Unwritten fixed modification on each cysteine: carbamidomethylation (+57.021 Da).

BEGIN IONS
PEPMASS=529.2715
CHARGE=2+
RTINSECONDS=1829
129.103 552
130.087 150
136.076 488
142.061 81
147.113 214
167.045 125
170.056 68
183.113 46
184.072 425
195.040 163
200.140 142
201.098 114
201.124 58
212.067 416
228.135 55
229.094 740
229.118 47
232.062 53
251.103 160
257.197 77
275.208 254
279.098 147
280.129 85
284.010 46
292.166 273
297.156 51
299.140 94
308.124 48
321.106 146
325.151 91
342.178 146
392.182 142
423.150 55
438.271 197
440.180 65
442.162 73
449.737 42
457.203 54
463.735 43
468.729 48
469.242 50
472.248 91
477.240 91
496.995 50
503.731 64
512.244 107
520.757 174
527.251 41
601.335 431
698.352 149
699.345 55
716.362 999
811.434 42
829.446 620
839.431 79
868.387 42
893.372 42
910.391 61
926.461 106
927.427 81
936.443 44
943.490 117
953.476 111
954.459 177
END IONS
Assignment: NNIDYYKK
Match confidence: 99%
Modified residues: none; Calculated monoisotopic mass: 1056.5240 Da; Precursor mass error: +4.2 ppm; Bond coverage: 7 of 7; Protein's organism: Homo sapiens; Stretches of unproven order: none
Annotation: {"129.103": "y1-18", "130.087": "y1-17", "136.076": "imm Y", "147.113": "y1", "200.140": "int NI-28", "201.098": "a2", "201.124": "int ID-28", "212.067": "b2-17", "228.135": "int NI", "229.094": "b2", "229.118": "int ID", "251.103": "int DY-28", "257.197": "y2-18", "275.208": "y2", "279.098": "int DY", "292.166": "int YK", "325.151": "b3-17", "342.178": "b3", "392.182": "int IDY", "438.271": "y3", "440.180": "b4-17", "442.162": "int DYY", "457.203": "b4", "463.735": "y7-17^2", "472.248": "y7^2", "520.757": "prec-17^2", "601.335": "y4", "698.352": "y5-18", "716.362": "y5", "811.434": "y6-18", "829.446": "y6", "926.461": "y7-17", "943.490": "y7"}

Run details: Taxonomy: Homo sapiens. Fragment ions were generated by HCD.